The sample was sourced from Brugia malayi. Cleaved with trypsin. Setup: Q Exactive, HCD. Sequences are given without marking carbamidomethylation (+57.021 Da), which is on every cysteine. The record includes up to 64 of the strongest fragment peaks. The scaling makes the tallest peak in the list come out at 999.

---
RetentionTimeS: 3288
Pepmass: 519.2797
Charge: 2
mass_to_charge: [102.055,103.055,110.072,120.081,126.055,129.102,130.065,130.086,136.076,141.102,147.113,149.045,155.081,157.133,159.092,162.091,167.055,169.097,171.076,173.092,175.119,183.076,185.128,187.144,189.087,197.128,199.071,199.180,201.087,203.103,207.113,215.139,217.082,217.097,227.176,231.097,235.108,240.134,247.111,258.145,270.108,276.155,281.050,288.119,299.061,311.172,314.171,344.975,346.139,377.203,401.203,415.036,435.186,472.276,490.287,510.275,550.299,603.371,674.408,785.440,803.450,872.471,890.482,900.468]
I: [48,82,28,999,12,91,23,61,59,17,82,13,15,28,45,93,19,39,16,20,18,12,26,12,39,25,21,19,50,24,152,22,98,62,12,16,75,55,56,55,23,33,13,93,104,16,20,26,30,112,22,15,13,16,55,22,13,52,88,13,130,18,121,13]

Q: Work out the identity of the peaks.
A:
147.113,y1 +K
276.155,y2 +E
377.203,y3 +T
490.287,y4 +L
603.371,y5 +L
674.408,y6 +A
803.450,y7 +E
890.482,y8 +S
235.108,b2 +FS
435.186,b4 +EA
129.102,y1-H2O
130.086,y1-NH3
258.145,y2-H2O
472.276,y4-H2O
785.440,y7-H2O
872.471,y8-H2O
217.097,b2-H2O
346.139,b3-H2O
207.113,a2
510.275,precursor-H2O²⁺
157.133,internal AL-CO
173.092,internal EA-CO
183.076,internal EA-H2O
185.128,internal AL
187.144,internal LT-CO
189.087,internal SE-CO
197.128,internal LT-H2O
199.071,internal SE-H2O
199.180,internal LL-CO
201.087,internal EA
203.103,internal TE-CO
215.139,internal LT
217.082,internal SE
227.176,internal LL
231.097,internal TE
270.108,internal SEA-H2O
288.119,internal SEA
314.171,internal EAL
401.203,internal SEAL
102.055,E immonium
120.081,F immonium

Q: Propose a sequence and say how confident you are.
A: FSEALLTEK (confidence 0.99)

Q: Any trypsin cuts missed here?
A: The peptide contains none.